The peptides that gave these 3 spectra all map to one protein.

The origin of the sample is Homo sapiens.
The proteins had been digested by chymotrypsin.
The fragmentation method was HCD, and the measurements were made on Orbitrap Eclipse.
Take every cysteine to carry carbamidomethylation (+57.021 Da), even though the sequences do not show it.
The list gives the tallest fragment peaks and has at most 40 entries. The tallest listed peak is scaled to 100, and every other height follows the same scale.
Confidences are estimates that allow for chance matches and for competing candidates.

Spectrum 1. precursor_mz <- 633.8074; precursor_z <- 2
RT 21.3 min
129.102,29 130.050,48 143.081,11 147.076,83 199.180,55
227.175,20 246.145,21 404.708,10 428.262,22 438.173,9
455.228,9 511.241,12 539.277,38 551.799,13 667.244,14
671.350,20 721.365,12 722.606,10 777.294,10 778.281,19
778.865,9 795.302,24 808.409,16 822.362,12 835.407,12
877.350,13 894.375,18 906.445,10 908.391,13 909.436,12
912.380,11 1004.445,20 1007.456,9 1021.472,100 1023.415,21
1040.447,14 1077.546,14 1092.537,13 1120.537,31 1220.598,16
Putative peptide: LLQNDHNADVQ
Probability: 99%
Alternative assignments: none
Labelled peaks: y1-NH3 (130.050); y1 (147.076); a2 (199.180); b2 (227.175); y2 (246.145); int. DHNA (438.173); b9^2+ (511.241); b6 (721.365); b7 (835.407); y8-H2O (894.375); b8 (906.445); y8 (912.380); b9-NH3 (1004.445); b9 (1021.472); y9-NH3 (1023.415); y9 (1040.447); b10 (1120.537)

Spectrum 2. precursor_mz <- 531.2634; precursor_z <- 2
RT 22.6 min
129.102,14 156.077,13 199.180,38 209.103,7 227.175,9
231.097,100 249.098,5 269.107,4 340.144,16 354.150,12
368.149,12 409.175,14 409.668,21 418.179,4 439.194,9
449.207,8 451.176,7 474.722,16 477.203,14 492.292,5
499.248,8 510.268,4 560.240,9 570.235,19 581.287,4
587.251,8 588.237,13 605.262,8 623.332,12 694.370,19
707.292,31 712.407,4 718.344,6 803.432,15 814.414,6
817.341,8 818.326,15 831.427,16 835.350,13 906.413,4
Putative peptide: LLQHMAHPD
Probability: 99%
Alternative assignments: none
Labelled peaks: a2 (199.180); int. AH (209.103); b2 (227.175); y2 (231.097); int. HM (269.107); int. HMA (340.144); y6^2+ (354.150); y7-H2O^2+ (409.175); y7-NH3^2+ (409.668); y7^2+ (418.179); y4 (439.194); y8^2+ (474.722); int. HMAH (477.203); b4 (492.292); y5 (570.235); b5 (623.332); b6 (694.370); y6 (707.292); a7 (803.432); y7-H2O (817.341); y7-NH3 (818.326); b7 (831.427); y7 (835.350)

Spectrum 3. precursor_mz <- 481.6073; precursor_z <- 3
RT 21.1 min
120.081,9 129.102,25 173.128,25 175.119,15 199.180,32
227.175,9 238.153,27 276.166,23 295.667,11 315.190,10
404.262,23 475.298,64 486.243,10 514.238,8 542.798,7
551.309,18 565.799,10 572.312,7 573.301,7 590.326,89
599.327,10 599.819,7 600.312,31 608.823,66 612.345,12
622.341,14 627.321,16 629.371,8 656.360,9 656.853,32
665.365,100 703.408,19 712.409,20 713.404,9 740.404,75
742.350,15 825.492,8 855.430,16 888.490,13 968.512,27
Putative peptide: LLDRGGQIDAKTR
Probability: 99%
Alternative assignments: none
Labelled peaks: y1 (175.119); a2 (199.180); b2 (227.175); y4^2+ (238.153); y2 (276.166); y5^2+ (295.667); y3 (404.262); y4 (475.298); y10-NH3^2+ (542.798); y10^2+ (551.309); y5-H2O (572.312); y5-NH3 (573.301); y5 (590.326); y11-H2O^2+ (599.819); y11-NH3^2+ (600.312); y11^2+ (608.823); b6 (612.345); y12-H2O^2+ (656.360); y12-NH3^2+ (656.853); y12^2+ (665.365); y6 (703.408); a7 (712.409); b7 (740.404); y8 (888.490); b9 (968.512)

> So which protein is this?
Ankyrin-2 (ANK2, Q01484).